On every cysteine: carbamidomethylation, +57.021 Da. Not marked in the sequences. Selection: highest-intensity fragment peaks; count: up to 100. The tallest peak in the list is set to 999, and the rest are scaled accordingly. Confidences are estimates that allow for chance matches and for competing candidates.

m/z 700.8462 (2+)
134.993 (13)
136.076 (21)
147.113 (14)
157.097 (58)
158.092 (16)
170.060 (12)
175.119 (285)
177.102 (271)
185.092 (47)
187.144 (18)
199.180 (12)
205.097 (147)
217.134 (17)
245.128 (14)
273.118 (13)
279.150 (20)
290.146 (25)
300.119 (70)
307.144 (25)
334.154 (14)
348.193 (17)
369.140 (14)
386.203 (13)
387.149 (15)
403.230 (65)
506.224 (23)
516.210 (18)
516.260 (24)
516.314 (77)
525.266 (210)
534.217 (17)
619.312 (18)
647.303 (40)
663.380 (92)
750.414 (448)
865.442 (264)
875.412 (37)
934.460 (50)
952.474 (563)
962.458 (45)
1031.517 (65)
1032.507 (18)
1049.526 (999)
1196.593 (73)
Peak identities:
175.12 y1
290.15 y2
403.23 y3
516.31 y4
663.38 y5
750.41 y6
865.44 y7
952.47 y8
1049.53 y9
525.27 y9++
1196.59 y10
205.10 b2
158.09 y1-NH3
273.12 y2-NH3
386.20 y3-NH3
934.46 y8-H2O
1031.52 y9-H2O
1032.51 y9-NH3
516.26 y9-H2O++
334.15 b3-H2O
177.10 a2
157.10 int(PS-CO)
185.09 int(PS)
217.13 int(FP-CO)
245.13 int(FP)
300.12 int(PSD)
348.19 int(SFL)
387.15 int(PSDS)
534.22 int(PSDSF)
647.30 int(PSDSFL)
Possible peptides:
1) GFFPSDSFLLDR (confident, 99%)
Molecular formula: C66H93N15O19
Calculated monoisotopic mass: 1399.6772 Da
Precursor mass error: +0.5 ppm
Intensity explained: 93%
Cleavages seen: 10 of 11
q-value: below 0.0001
Species: Cajanus cajan
Measured neutral mass: 1399.678 Da

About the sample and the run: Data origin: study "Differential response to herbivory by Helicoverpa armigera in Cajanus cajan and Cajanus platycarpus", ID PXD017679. Organism: Cajanus cajan. Sample details: material: leaf. The peptides result from digestion with trypsin. Acquisition instrument: Q Exactive HF.